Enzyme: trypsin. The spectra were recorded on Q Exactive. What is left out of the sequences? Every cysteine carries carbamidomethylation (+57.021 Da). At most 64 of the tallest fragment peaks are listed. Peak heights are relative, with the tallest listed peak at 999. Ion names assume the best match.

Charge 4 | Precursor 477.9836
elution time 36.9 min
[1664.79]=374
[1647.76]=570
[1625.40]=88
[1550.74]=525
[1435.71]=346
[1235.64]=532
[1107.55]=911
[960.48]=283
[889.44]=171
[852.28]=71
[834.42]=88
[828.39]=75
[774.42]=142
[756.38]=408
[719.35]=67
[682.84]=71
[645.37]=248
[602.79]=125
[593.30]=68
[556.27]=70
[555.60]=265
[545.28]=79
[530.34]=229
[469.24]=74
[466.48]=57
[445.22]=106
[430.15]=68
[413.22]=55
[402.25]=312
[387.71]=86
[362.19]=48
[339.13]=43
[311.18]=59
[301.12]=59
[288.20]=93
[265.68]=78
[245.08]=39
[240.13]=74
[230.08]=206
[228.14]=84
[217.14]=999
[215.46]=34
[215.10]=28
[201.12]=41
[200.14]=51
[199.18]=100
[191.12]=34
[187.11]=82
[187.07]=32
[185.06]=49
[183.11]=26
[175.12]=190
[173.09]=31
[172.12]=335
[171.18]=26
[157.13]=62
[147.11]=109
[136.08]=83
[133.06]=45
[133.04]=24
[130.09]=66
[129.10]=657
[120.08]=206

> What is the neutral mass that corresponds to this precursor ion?
Mass (neutral) 1907.905 Da, computed as (m/z − 1.00728) × 4.

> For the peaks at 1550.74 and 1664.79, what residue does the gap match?
Here the gap is 114.05, a match for asparagine (N) with its residue mass of 114.04.

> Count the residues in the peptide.
Its length is 16 residues.

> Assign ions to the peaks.
y1 at 175.12, int. DA at 187.07, int. IN-28 at 200.14, a2 at 217.14, int. IN at 228.14, int. ND at 230.08, int. DE at 245.08, y4^2 at 265.68, y2 at 288.20, int. NDA at 301.12, y6^2 at 387.71, y3 at 402.25, y7^2 at 445.22, y4 at 530.34, y14^3 at 555.60, y15^3 at 593.30, y5 at 645.37, y11^2 at 682.84, y6 at 774.42, y7 at 889.44, y8 at 960.48, y9 at 1107.55, y10 at 1235.64, y12 at 1435.71, y13 at 1550.74, y14-17 at 1647.76, y14 at 1664.79

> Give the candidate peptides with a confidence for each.
MINDAEKFADEDKNLR
How sure: confident, 99%
Next best: none in contention

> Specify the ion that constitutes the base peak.
The peak at m/z 217.14 is assigned to a2, which represents the first 2 residues (MI), charge 1+, minus CO.

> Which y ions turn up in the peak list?
y1, y2, y3, y4, y5, y6, y7, y8, y9, y10, y11, y12, y13, y14 and y15.

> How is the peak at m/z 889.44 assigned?
The ion observed at m/z 889.44 is y7. It represents the last 7 residues (DEDKNLR), charge 1+.